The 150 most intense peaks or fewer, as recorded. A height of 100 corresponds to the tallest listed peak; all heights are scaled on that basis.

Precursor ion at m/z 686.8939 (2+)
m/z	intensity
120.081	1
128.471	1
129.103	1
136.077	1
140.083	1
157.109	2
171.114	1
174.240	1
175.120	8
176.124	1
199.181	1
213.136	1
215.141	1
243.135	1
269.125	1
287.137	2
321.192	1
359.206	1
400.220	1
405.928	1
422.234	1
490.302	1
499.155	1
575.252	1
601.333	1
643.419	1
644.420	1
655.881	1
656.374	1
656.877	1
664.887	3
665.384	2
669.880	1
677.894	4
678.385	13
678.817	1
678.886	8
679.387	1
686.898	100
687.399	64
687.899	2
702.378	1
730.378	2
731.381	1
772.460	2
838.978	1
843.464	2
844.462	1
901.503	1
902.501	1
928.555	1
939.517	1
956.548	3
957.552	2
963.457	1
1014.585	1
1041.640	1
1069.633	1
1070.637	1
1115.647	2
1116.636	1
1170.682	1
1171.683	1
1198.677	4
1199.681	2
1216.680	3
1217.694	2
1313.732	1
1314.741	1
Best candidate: RTTLEELLIER
ID confidence: confident
Other possibilities: none
Modified residues: none; Calculated mass: 1371.7722 Da; Error: +0.8 ppm; Intensity explained: 93%; Cleavages seen: 10 of 10; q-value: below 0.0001; Stretches of unproven order: none
Labelled peaks:
y1-H2O 157.109
y1 175.120
y1 iso1 176.124
TL internal 215.141
LE internal 243.135
y2-NH3 287.137
b3 359.206
y3-NH3 400.220
b7²⁺ 422.234
b5 601.333
y5 643.419
y5 iso1 644.420
precursor-H2O²⁺ 677.894
precursor-NH3²⁺ 678.385
precursor-NH3²⁺ iso1 678.886
precursor-NH3²⁺ iso2 679.387
precursor²⁺ 686.898
precursor²⁺ iso1 687.399
precursor²⁺ iso2 687.899
a6 702.378
b6 730.378
b6 iso1 731.381
y6 772.460
b7 843.464
b7 iso1 844.462
y7 901.503
y7 iso1 902.501
a8 928.555
b8-NH3 939.517
b8 956.548
b8 iso1 957.552
y8 1014.585
a9 1041.640
b9 1069.633
b9 iso1 1070.637
y9 1115.647
a10 1170.682
a10 iso1 1171.683
b10 1198.677
b10 iso1 1199.681
y10 1216.680
y10 iso1 1217.694

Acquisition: Proteins were subjected to digestion with trypsin. The spectra come from Orbitrap Exploris 480, and fragmentation was by HCD.